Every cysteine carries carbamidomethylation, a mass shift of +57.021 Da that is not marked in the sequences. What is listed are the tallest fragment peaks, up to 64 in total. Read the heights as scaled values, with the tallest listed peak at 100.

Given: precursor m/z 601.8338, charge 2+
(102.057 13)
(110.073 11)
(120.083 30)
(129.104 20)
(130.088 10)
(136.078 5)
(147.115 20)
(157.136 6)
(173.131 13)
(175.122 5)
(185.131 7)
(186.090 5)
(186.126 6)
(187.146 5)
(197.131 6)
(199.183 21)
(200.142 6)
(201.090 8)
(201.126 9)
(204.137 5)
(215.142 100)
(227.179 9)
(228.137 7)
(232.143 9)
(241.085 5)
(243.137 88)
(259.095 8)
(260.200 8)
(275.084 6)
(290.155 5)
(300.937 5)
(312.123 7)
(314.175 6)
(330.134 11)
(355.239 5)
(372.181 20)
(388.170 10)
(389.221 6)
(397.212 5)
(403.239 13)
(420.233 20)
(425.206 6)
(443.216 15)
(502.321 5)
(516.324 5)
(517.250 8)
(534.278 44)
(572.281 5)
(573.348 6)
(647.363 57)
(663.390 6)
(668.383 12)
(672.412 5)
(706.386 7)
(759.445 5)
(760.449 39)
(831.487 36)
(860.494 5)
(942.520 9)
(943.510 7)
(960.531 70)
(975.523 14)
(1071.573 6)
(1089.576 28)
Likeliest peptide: IEEALLNCLK
Confidence: high, 99%
PTMs: only the fixed ones; Theoretical neutral mass: 1201.6377 Da; Error: +12.8 ppm; Explained intensity: 74%; Bonds covered: 9 of 9; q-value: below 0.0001; Source protein: Mga helix-turn-helix domain-containing protein (CKN69_06380, A0A2R8A2X8); Protein positions: 481-490; Protein's organism: Carnobacterium divergens; Precursor neutral mass: 1201.653 Da
Matched peaks: immonium E 102.06, y1-H2O 129.10, y1-NH3 130.09, y1 147.12, internal AL-CO 157.14, internal AL 185.13, internal LN-CO 200.14, internal EA 201.09, a2 215.14, internal LN 228.14, internal EE-H2O 241.09, b2 243.14, internal EE 259.10, y2 260.20, internal NC 275.08, internal EEA-H2O 312.12, internal EAL 314.18, internal EEA 330.13, b3 372.18, internal LNC 388.17, y3 420.23, b4-H2O 425.21, b4 443.22, y4-NH3 517.25, y4 534.28, y5 647.36, y6 760.45, y7 831.49, y8-H2O 942.52, y8-NH3 943.51, y8 960.53, y9-H2O 1071.57, y9 1089.58
Likely interfering peptide: ILDTSVIIDGR (2+, m/z 601.35): y1 175.12, b2 227.18, y2 232.14, y6 672.41, y7 759.45, y8 860.49, y9 975.52

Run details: Conditions of this sample: material: bacterial cells; medium: meat simulation medium; time: exponential growth phase. For digestion, trypsin was used. MS/MS on Q Exactive HF-X, fragmentation by HCD.